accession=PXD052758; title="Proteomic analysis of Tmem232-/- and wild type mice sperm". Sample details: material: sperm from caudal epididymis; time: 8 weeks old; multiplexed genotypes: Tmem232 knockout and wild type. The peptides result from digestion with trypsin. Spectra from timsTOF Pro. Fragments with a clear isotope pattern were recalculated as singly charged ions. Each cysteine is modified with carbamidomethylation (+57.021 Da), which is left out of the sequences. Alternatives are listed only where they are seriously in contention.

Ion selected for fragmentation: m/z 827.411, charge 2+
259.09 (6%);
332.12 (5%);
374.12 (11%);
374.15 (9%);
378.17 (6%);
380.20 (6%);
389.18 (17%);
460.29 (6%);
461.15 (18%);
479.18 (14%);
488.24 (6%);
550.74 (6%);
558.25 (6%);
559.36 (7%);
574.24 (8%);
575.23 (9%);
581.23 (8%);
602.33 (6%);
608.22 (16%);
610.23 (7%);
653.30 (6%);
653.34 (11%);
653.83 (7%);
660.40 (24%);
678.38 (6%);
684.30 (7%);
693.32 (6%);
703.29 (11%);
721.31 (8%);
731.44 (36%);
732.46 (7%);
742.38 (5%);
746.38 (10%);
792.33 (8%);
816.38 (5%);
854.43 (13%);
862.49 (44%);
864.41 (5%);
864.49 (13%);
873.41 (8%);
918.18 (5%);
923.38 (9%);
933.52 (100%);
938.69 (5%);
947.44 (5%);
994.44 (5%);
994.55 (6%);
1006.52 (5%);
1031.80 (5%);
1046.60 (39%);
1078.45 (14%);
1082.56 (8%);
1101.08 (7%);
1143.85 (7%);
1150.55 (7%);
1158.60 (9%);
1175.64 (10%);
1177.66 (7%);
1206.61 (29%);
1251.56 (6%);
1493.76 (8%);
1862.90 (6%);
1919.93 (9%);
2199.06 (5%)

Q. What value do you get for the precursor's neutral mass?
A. 1652.807 Da, from (m/z − 1.00728) × 2.

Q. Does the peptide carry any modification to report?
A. Yes - deamidation on N3.

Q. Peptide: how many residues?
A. Peptide length = 15 residues.

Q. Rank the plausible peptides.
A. FSN[Deamidated]EEIAMATVTALR (high)

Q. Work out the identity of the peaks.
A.
- b3-H2O, 332.12
- int(N[Deamidated]EE), 374.12
- y4, 460.29
- int(SN[Deamidated]EE), 461.15
- b4, 479.18
- y5, 559.36
- b5, 608.22
- y6, 660.40
- b6-H2O, 703.29
- b6, 721.31
- y7, 731.44
- b7, 792.33
- y8, 862.49
- b8, 923.38
- y9, 933.52
- b9, 994.44
- y10, 1046.60
- b10-NH3, 1078.45
- y11-NH3, 1158.60
- y11, 1175.64

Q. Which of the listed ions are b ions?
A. b4, b5, b6, b7, b8 and b9.